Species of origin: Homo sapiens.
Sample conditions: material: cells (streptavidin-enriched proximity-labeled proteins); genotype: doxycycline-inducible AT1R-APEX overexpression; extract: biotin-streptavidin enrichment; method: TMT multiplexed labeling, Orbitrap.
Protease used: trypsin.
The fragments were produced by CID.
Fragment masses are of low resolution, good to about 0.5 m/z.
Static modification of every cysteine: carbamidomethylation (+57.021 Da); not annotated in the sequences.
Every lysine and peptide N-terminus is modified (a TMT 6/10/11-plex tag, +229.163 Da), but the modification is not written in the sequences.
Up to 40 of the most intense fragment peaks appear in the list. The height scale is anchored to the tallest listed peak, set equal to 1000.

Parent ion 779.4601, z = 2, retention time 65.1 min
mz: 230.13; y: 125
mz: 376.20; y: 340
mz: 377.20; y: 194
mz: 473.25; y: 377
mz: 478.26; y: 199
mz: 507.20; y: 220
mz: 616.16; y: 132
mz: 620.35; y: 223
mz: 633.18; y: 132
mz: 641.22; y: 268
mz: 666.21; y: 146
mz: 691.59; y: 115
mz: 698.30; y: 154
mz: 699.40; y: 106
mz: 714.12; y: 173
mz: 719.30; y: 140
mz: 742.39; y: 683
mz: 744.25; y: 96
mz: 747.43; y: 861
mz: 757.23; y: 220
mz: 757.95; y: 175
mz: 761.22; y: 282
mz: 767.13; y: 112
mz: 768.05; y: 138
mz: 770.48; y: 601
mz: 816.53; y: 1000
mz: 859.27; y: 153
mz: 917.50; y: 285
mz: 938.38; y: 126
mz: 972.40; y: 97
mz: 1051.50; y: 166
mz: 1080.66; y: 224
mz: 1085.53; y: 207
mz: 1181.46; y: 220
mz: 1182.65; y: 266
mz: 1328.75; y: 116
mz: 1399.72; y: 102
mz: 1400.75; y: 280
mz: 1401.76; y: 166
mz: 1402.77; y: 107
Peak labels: y1+ +K (376.20) | y2+ +M (507.20) | y3+ +L (620.35) | y4+ +V (719.30) | y5+ +P (816.53) | y6+ +T (917.50) | y7+ +Y (1080.66) | y8+ +T (1181.46) | b2+ +FT (478.26) | b3+ +Y (641.22) | b4+ +T (742.39) | b6+ +PV (938.38) | b7+ +L (1051.50) | b8+ +M (1182.65) | precursor-H2O++ (770.48)
Call: FTYTPVLMK (secure)
Modifications: only the fixed ones; Elemental formula: C69[13C]8H122N12[15N]2O17S; Precursor mass error: +0.9 ppm; Share of listed intensity explained: 51%; Backbone bonds with an ion: 8 of 8; Protein match: Nuclear factor of activated T-cells, cytoplasmic 3 (NFATC3, Q12968); Taxon: Homo sapiens; Order not shown by the fragments: none